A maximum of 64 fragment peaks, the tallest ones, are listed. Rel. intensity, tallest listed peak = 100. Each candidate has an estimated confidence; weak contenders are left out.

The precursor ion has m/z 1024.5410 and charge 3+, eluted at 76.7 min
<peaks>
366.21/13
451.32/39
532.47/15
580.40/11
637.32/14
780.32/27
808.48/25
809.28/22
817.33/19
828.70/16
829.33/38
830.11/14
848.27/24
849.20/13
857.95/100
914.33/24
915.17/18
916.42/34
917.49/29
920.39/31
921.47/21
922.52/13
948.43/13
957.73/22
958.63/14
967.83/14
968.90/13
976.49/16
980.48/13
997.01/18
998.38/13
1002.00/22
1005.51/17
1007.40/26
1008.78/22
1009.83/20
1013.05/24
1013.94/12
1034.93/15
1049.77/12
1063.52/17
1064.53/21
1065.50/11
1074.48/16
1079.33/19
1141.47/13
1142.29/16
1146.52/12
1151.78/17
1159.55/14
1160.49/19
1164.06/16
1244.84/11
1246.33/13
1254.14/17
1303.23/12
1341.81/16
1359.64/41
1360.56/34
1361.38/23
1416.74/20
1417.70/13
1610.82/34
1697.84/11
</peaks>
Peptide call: (+304.21)-AEQLAVNGASLGPSIS(+79.97)EPDLTSVK(+304.21), 60%; (+304.21)-AEQLAVNGASLGPS(+79.97)ISEPDLTSVK(+304.21), 30%
The doubt is over which residue is modified.
Taxon: Mus musculus; Measured neutral mass: 3070.601 Da
Peaks accounted for, assuming the first:
y1+: 451.32
y7++ or y2-H2O+: 532.47
y3+: 637.32
y11++ or y12-H3PO4++: 780.32
y13-H3PO4++: 808.48
b5+: 817.33
y12++: 829.33
y14++: 914.33
b6+: 916.42
y6-H2O+ or y15-H2O++: 948.43
y15++: 957.73
y7+: 1063.52
y19-H3PO4++: 1079.33
b9-NH3+: 1141.47
y20++: 1164.06
y9+: 1359.64
y9+ iso1: 1360.56

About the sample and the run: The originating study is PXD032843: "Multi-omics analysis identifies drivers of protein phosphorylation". Taxonomy: Mus musculus. Recorded for this sample: strain: Collaborative Cross strains (mixed in multiplex); material: kidney; treatment: fasted 6 hours; extract: Fe-NTA phosphopeptide enrichment; multiplexed samples: male and female mice of 58 Collaborative Cross strains plus pooled reference. Enzyme used for proteolysis: Lys-C. The technique used to fragment the peptides was CID. Expect fragment mass errors of up to 0.5 m/z.